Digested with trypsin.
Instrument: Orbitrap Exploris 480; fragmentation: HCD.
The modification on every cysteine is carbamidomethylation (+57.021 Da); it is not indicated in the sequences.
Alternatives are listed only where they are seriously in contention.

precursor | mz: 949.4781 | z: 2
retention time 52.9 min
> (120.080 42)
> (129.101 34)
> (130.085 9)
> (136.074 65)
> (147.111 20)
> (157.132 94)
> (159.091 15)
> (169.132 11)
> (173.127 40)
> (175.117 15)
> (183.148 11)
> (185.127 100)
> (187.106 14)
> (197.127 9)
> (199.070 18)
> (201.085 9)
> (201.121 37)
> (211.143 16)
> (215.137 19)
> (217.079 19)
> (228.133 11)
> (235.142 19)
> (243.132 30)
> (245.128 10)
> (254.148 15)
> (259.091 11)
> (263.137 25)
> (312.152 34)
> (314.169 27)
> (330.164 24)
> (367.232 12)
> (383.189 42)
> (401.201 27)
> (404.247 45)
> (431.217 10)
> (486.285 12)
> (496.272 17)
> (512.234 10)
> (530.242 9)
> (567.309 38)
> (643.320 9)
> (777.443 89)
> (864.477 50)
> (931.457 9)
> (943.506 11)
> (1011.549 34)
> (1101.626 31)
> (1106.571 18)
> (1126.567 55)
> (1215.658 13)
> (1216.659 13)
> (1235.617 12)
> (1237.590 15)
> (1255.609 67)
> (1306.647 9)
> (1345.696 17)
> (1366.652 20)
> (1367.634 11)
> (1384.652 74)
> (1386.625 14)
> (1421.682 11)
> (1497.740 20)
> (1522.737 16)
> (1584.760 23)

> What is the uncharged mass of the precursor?
1896.942 Da, found by subtracting 1.00728 from the m/z and multiplying the difference by 2.

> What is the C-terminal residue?
Lysine (K).

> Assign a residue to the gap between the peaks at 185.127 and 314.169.
The two peaks differ by 129.042; this matches glutamate (E), residue mass 129.043.

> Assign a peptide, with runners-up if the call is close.
  ALESLEEDFSPLYGSLK, near certain, 99%

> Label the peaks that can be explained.
120.080,F immonium
129.101,y1-H2O+
130.085,y1-NH3+
136.074,Y immonium
147.111,y1+
157.132,a2+
173.127,int(SL-CO)
183.148,int(PL-CO)
185.127,b2+
199.070,int(ES-H2O)
201.121,int(SL)
211.143,int(PL)
215.137,int(LE-CO)
217.079,int(ES)
243.132,int(LE)
259.091,int(EE)
312.152,int(LES-H2O)
314.169,b3+
330.164,int(LES)
383.189,b4-H2O+
401.201,b4+
404.247,y4+
496.272,b5-H2O+
567.309,y5+
643.320,b6+
777.443,y7+
864.477,y8+
1011.549,y9+
1126.567,y10+
1237.590,y11-H2O+
1255.609,y11+
1366.652,y12-H2O+
1367.634,y12-NH3+
1384.652,y12+
1497.740,y13+
1584.760,y14+